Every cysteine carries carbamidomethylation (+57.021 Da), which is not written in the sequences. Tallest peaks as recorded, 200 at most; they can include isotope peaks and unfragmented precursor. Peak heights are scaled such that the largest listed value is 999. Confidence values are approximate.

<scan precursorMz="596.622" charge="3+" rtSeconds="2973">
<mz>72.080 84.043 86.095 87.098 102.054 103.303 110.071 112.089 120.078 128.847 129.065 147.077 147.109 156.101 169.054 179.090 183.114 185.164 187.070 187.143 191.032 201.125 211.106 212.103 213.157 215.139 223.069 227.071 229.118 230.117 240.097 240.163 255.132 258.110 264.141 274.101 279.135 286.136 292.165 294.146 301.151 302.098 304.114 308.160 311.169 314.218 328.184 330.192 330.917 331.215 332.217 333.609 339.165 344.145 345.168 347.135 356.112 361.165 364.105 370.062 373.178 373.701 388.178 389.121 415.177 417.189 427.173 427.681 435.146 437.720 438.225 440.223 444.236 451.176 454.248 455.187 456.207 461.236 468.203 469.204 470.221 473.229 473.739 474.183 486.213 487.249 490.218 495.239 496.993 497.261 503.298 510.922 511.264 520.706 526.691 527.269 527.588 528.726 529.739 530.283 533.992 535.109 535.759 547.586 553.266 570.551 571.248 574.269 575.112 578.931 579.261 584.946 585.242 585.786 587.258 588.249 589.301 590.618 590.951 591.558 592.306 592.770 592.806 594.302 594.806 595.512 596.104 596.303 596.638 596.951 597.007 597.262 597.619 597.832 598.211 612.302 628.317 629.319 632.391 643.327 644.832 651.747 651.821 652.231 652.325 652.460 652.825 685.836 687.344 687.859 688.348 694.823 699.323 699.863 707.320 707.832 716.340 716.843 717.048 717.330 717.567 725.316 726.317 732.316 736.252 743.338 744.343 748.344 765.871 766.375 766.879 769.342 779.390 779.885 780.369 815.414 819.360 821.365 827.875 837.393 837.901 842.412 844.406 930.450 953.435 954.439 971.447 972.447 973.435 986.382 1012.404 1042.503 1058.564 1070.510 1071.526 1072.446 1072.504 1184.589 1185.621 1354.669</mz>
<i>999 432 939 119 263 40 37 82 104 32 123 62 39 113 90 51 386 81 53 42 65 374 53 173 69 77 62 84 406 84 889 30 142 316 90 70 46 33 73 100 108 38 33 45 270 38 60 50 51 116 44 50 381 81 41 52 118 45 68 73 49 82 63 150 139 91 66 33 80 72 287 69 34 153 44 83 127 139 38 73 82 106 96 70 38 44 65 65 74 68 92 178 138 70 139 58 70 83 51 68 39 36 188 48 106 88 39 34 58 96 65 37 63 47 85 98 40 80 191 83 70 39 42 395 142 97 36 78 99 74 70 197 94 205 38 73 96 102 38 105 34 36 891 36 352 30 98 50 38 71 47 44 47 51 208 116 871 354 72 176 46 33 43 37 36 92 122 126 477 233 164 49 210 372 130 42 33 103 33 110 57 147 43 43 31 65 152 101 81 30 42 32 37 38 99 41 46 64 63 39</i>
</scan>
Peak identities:
- 331.215: y2
- 437.720: y7^2+
- 1058.564: y9
- 594.302: y10^2+
- 651.821: y11^2+
- 716.340: y12^2+
- 765.871: y13^2+
- 258.110: b2
- 486.213: b4
- 585.786: y10-NH3^2+
- 707.320: y12-H2O^2+
- 707.832: y12-NH3^2+
- 240.097: b2-H2O
- 339.165: b3-H2O
- 468.203: b4-H2O
- 102.054: a1
- 230.117: a2
- 590.618: precursor-H2O^3+
- 590.951: precursor-NH3^3+
- 187.070: int. EG
- 201.125: int. VE-CO
- 211.106: int. VE-H2O
- 229.118: int. VE
- 302.098: int. EGD
- 344.145: int. VEN[+0.9840]
- 72.080: V immonium
- 84.043: E-H2O immonium
- 86.095: L/I immonium
- 87.098: L/I immonium 13C
- 332.217: y2 13C
- 594.806: y10^2+ 13C
- 652.325: y11^2+ 13C
- 652.825: y11^2+ 13C2
- 716.843: y12^2+ 13C
- 766.375: y13^2+ 13C
- 766.879: y13^2+ 13C2
Sequence: EQVEN[+0.9840]ELAELEGDRR - 0.75
Neutral mass: 1786.844 Da

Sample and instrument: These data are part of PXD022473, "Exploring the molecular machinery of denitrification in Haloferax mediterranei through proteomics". Origin (species): Haloferax mediterranei ATCC 33500. Experimental condition: strain: R-4 (ATCC 33500); material: membrane fraction (detergent micelles); genotype: wild type; treatment: anaerobic with 50 mM nitrate (denitrifying); time: 6 days anaerobic incubation; medium: 20% salt water with 0.5% yeast extract; extract: Triton X-100 solubilised membrane proteins; method: reversed-phase peptide LC, positive ESI QTOF, Auto MS/MS. Proteins were cut into peptides with trypsin. Fragmentation method: CID.